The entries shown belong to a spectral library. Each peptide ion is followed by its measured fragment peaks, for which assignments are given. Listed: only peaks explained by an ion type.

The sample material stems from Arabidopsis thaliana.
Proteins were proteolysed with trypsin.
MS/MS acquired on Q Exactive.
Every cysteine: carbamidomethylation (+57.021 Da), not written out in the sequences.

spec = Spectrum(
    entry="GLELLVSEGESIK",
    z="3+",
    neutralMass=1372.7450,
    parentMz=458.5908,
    masses=[300.154,347.231,413.245,476.275,526.326,533.297,644.326,662.339,731.365,749.375,830.429,848.439,961.523],
    heights=[330,204,313,59,114,585,99,305,113,1000,65,235,117],
    label=["b3","y3","b4","y4","b5","y5","y6-H2O","y6","y7-H2O","y7","y8-H2O","y8","y9"]
)
Match probability: 99%

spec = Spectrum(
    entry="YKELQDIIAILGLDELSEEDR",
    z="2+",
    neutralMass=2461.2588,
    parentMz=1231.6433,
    masses=[399.223,421.213,486.223,534.293,548.226,635.262,662.359,748.350,759.371,777.380,859.382,862.472,872.457,877.395,890.467,975.549,986.535,992.420,1003.552,1074.582,1105.506,1162.527,1187.672,1223.124,1275.611,1300.751,1388.699,1459.734,1572.816,1685.903,1800.931,1911.944,1928.992,2042.089,2171.104],
    heights=[28,66,22,47,15,45,37,53,25,107,10,37,30,127,145,25,25,70,124,151,45,603,182,80,649,103,500,1000,961,415,603,108,424,264,241],
    label=["int LGLD","b3","int ELQD","b4","y4","y5","b5","y6","b6-H2O","b6","y7-H2O","a7","b7-H2O","y7","b7","a8","b8-NH3","y8","b8","b9","y9","y10","b10","precursor-NH3++","y11","b11","y12","y13","y14","y15","y16","y17-NH3","y17","y18","y19"]
)
Match probability: 99%

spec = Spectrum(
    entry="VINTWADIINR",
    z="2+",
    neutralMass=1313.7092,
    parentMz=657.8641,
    masses=[515.336,630.359,701.400,887.477,988.519,1084.547,1102.567],
    heights=[170,196,749,683,425,301,1000],
    label=["y4","y5","y6","y7","y8","y9-H2O","y9"]
)
Match probability: 99%

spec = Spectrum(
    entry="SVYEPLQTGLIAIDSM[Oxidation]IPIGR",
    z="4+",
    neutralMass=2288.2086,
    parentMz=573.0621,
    masses=[442.281,479.215,555.367,576.273,610.357,689.355,702.402,725.432,789.432,817.418,840.458,904.461,953.546,975.481,1017.543,1024.585,1070.558,1088.577],
    heights=[1000,83,218,65,40,48,71,101,175,45,192,425,72,70,172,103,81,321],
    label=["y4","b4","y5","b5","int PLQTGL","b6","y6","y7-CH4SO","y7","b7","y8-CH4SO","y8","y9-CH4SO","b9","y9","y10-CH4SO","b10-H2O","b10"]
)
Match probability: 99%